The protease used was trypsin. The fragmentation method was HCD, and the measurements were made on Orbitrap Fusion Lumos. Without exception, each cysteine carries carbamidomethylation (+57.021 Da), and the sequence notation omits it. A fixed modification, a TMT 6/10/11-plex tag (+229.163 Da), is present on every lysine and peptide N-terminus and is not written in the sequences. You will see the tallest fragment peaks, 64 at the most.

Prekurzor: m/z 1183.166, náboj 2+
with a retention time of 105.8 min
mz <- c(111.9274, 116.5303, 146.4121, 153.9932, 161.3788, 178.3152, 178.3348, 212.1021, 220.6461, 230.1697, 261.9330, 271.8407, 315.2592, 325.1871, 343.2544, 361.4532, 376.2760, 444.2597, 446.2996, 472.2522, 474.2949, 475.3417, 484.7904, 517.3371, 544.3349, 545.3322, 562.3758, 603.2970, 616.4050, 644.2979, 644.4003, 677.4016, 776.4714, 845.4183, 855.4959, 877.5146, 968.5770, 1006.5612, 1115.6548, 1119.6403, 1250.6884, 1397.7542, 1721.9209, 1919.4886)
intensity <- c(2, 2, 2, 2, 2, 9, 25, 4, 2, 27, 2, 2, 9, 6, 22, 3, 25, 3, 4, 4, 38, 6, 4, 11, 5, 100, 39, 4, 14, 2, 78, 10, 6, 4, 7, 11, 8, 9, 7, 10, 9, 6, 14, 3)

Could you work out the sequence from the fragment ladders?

Since the precursor at m/z 1183.166 has charge 2+, its neutral mass is 2364.317 Da.

With water plus a proton (19.018) as the starting point, the y ladder from the C-terminus reads:
y1 376.2760: +357.2582 = K(+229.16)
y2 475.3417: +99.0657 = V
y3 562.3758: +87.0341 = S
y4 677.4016: +115.0258 = D
y5 776.4714: +99.0698 = V
y6 877.5146: +101.0432 = T
y7 1006.5612: +129.0466 = E
y8 1119.6403: +113.0791 = L/I
y9 1250.6884: +131.0481 = M
y10 1397.7542: +147.0658 = F
y(n) 1721.9209: +324.1667 = an unassigned stretch
From the last y ion to the whole peptide (MH+): 643.40 = an unassigned stretch

b ladder (N-terminus first), start = proton (1.007):
b1 343.2544: +342.2471 = L/I with the terminal +229.16
b2 474.2949: +131.0405 = M
b3 545.3322: +71.0373 = A
b4 644.4003: +99.0681 = V
b6 855.4959: +211.0956 = a gap that fits N + P (order open)
b7 968.5770: +113.0811 = L/I
b8 1115.6548: +147.0778 = F

Reading, N- to C-terminus: LMAV[211.0956]LFMLETVDSVK (unresolved stretches are given as masses). I and L are not distinguished.

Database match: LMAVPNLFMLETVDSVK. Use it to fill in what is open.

PN weighs 211.096, for the gap of 211.0956.
Whole peptide: calculated 2364.320 Da, measured 2364.317.

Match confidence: firm, 99%
Identified fragments: [(376.2760, "y1"), (475.3417, "y2"), (562.3758, "y3"), (677.4016, "y4"), (776.4714, "y5"), (877.5146, "y6"), (1006.5612, "y7"), (1119.6403, "y8"), (1250.6884, "y9"), (1397.7542, "y10"), (1721.9209, "y13"), (343.2544, "b1"), (474.2949, "b2"), (545.3322, "b3"), (644.4003, "b4"), (855.4959, "b6"), (968.5770, "b7"), (1115.6548, "b8"), (315.2592, "a1"), (446.2996, "a2"), (517.3371, "a3"), (616.4050, "a4"), (212.1021, "int(PN)"), (325.1871, "int(PNL)"), (472.2522, "int(PNLF)"), (603.2970, "int(PNLFM)"), (230.1697, "whole tag")]